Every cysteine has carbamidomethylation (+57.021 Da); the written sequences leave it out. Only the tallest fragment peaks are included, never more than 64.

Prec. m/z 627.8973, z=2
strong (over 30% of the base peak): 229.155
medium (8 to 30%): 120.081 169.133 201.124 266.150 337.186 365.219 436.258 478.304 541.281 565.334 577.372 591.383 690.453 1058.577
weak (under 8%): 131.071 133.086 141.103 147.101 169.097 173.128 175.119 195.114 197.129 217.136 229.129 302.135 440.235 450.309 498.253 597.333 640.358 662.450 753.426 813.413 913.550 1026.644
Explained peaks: {"y2": 229.16, "y6": 565.33, "b2": 197.13, "b4": 365.22, "b6": 577.37, "b7": 690.45, "b11": 1026.64, "a2": 169.13, "int PA-CO": 141.10, "int PA": 169.10, "int PP": 195.11, "int PPA": 266.15, "int PPAA": 337.19, "int PPAVI": 478.30, "int PPAVII": 591.38}
Matches:
* VPPAVIIPPAAPL - 75%
* another sequence or form - 25%

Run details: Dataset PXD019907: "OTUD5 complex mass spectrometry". Sample source (organism): Homo sapiens. Recorded for this sample: strain: Hep3B; material: nuclear extract; genotype: stable Flag-OTUD5 overexpression; treatment: bait: Flag-OTUD5; medium: DMEM with 10% FBS; extract: anti-Flag M2 immunoprecipitation. The peptides result from digestion with trypsin. Tandem mass spectra were obtained on Q Exactive HF by means of HCD fragmentation.